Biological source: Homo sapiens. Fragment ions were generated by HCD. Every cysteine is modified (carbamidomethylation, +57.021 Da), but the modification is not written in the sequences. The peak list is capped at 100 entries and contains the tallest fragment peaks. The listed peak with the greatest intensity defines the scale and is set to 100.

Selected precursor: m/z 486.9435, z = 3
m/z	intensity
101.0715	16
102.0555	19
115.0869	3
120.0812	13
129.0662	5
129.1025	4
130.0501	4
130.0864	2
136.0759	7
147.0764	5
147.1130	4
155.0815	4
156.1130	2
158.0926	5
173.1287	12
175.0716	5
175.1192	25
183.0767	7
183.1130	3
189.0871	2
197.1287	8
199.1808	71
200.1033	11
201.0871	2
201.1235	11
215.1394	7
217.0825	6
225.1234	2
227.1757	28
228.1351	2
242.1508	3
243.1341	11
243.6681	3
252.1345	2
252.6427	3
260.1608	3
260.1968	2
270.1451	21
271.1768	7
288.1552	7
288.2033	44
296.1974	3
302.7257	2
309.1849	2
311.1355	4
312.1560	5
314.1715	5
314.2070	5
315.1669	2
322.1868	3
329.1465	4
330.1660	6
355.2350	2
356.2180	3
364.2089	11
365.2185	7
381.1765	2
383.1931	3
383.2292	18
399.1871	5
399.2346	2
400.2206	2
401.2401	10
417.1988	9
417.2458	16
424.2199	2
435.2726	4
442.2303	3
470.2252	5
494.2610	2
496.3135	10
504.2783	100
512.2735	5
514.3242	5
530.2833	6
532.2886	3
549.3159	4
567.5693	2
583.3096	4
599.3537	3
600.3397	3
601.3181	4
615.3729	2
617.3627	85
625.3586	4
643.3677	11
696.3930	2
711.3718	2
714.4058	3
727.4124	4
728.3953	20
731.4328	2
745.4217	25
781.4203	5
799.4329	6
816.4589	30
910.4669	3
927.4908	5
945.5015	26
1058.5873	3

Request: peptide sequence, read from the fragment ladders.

Neutral mass 1457.809 Da (precursor m/z 486.9435, 3+).

y series, C-terminal residue first, counted from water plus a proton (19.018):
y1 175.1192: +156.1014 = R
y2 288.2033: +113.0841 = L/I
y3 417.2458: +129.0425 = E
y4 504.2783: +87.0325 = S
y5 617.3627: +113.0844 = L/I
y6 745.4217: +128.0590 = Q
y7 816.4589: +71.0372 = A
y8 945.5015: +129.0426 = E
y9 1058.5873: +113.0858 = L/I
Remainder from the last y ion to MH+: 400.23 = residues not identified by this step

Reading the b ions from the N-terminus, with a proton (1.007) as the start:
b2 227.1757: +226.1684 = a gap consistent with L/I + L/I
b3 314.2070: +87.0313 = S
b4 401.2401: +87.0331 = S
b5 514.3242: +113.0841 = L/I
b6 643.3677: +129.0435 = E
b7 714.4058: +71.0381 = A

So far the sequence reads (226.1684 Da)SSLEAQLSELR, with masses in place of the unread parts. L = Leu or Ile.

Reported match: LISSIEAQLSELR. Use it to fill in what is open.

- LI: calculated 226.168, observed 226.1684
Its calculated mass is 1457.809 Da, and the precursor gives 1457.809.

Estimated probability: 99%
Explained peaks:
504.28: y4
617.36: y5
199.18: a2
288.20: y2
816.46: y7
227.18: b2
945.50: y8
745.42: y6
175.12: y1
270.15: int. ISS-H2O
728.40: y6-NH3
102.06: E immonium
383.23: b4-H2O
417.25: y3
101.07: Q immonium
173.13: int. IS-CO
643.37: b6
201.12: int. IS
200.10: int. AQ
364.21: y6-H2O++
243.13: int. IE
401.24: b4
496.31: b5-H2O
417.20: int. SSIE
288.16: int. ISS
183.08: int. EA-H2O
271.18: y2-NH3
215.14: int. IE-CO
799.43: y7-NH3
330.17: int. SIE
217.08: int. SE
314.21: b3
158.09: y1-NH3
514.32: b5
175.07: int. SS
312.16: int. SIE-H2O
927.49: y8-H2O
314.17: int. IEA
147.08: int. SS-CO
625.36: b6-H2O
311.14: int. EAQ-H2O
727.41: y6-H2O
329.15: int. EAQ
714.41: b7
242.15: int. QL
599.35: y5-H2O
442.23: int. IEAQ
1058.59: y9
296.20: b3-H2O
183.11: int. IS-H2O
252.64: y4++
600.34: y5-NH3
189.09: int. SE-CO
201.09: int. EA
400.22: y3-NH3
399.23: y3-H2O
309.18: y5++
615.37: a6
696.39: b7-H2O
225.12: int. IE-H2O